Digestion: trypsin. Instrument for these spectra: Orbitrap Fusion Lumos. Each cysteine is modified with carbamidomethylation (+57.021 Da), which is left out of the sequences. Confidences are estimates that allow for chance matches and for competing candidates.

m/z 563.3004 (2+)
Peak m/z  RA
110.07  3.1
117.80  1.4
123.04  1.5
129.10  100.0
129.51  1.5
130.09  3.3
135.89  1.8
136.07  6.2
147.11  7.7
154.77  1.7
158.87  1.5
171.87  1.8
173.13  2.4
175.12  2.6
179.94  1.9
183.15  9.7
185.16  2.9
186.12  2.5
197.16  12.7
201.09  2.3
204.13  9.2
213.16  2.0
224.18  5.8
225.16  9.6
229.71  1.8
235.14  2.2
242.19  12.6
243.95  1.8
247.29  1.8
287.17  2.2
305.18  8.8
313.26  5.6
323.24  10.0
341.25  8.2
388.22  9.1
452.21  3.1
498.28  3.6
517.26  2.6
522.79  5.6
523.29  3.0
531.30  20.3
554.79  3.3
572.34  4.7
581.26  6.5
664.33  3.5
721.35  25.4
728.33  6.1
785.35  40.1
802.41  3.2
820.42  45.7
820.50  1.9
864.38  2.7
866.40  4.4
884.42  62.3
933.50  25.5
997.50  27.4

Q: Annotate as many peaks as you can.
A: 129.10: y1-18 | 130.09: y1-17 | 147.11: y1 | 185.16: internal LV-28 | 186.12: y2-18 | 204.13: y2 | 213.16: internal LV | 224.18: b2-18 | 225.16: b2-17 | 242.19: b2 | 287.17: y3-18 | 305.18: y3 | 313.26: a3 | 323.24: b3-18 | 341.25: b3 | 388.22: y4-64 | 452.21: y4 | 517.26: y5-64 | 531.30: parent-64(2+) | 554.79: parent-17(2+) | 581.26: y5 | 664.33: y6-64 | 721.35: y7-64 | 728.33: y6 | 785.35: y7 | 820.42: y8-64 | 866.40: y8-18 | 884.42: y8 | 933.50: y9-64 | 997.50: y9

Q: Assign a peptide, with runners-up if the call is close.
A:
#1 KLVGFEM[+15.9949]TGK, probability 99%

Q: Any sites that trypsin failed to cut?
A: 1, after K1.